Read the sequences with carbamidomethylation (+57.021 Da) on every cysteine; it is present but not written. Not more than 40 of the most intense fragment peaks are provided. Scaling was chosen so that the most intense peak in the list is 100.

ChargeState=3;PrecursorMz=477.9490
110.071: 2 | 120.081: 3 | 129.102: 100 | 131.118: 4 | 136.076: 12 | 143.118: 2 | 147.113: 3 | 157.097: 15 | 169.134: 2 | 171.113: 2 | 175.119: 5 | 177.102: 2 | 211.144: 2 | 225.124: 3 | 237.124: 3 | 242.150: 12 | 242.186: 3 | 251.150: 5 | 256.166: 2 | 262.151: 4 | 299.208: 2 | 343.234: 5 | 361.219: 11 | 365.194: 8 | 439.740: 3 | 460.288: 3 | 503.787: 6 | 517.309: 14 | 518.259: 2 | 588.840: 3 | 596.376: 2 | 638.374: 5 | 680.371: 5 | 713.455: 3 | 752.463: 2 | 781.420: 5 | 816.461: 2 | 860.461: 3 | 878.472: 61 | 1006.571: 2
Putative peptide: GVVGLKPTYGVVSR 0.99
Mods: none; Calculated mass: 1430.8245 Da; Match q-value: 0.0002; Observed mass: 1430.825 Da; Specificity: one end was not made by the enzyme
Marked peaks: a2 129.102; imm. Y 136.076; internal GL-CO 143.118; b2 157.097; internal GL 171.113; y1 175.119; internal LK 242.186; b3 256.166; y2 262.151; internal GLK 299.208; y3 361.219; y8^2+ 439.740; y4 460.288; y9^2+ 503.787; y5 517.309; internal PTYGV 518.259; y11^2+ 588.840; y12^2+ 638.374; y6 680.371; b8 752.463; y7 781.420; y8-H2O 860.461; y8 878.472; y9 1006.571

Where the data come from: The proteins underwent trypsin digestion. These are HCD spectra acquired on Orbitrap Exploris 480.